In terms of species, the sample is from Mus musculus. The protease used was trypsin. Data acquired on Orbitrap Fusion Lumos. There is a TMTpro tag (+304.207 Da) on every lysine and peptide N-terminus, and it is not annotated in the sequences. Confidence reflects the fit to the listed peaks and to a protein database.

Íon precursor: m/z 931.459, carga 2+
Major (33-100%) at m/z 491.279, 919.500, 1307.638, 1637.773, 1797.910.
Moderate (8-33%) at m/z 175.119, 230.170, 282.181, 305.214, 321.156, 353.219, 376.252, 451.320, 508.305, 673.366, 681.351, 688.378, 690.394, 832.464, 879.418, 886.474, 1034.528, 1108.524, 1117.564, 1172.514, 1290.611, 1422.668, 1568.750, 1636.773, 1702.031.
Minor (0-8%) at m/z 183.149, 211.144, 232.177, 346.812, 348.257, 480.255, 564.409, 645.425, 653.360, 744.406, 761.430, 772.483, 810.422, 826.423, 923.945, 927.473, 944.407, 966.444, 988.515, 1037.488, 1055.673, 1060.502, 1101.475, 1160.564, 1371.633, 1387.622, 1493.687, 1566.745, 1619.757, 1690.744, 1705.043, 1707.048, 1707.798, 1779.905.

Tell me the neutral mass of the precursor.
That works out to 1860.903 Da: (m/z − 1.00728) × 2.

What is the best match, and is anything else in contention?
ADW[Trp->Kynurenin]M[Oxidation]DSAAPLAAYR (strong)

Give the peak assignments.
y1 at 175.119; y4 at 480.255; y6 at 690.394; y7 at 761.430; y8 at 832.464; y9 at 919.500; y10 at 1034.528; y12 at 1371.633; b1 at 376.252; b2 at 491.279; b3 at 681.351; b7 at 1101.475; b8 at 1172.514; y2-NH3 at 321.156; y6-NH3 at 673.366; y7-NH3 at 744.406; y11-CH4SO at 1117.564; y12-CH4SO at 1307.638; y13-CH4SO at 1422.668; b5-CH4SO at 879.418; b6-CH4SO at 966.444; b7-CH4SO at 1037.488; b8-CH4SO at 1108.524; a1 at 348.257; a3 at 653.360; int APL at 282.181; int AAPL at 353.219; intact tag at 305.214

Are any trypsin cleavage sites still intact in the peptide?
Zero.

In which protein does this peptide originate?
Peroxisomal acyl-coenzyme A oxidase 3 (Acox3, Q9EPL9), residues 506 to 519.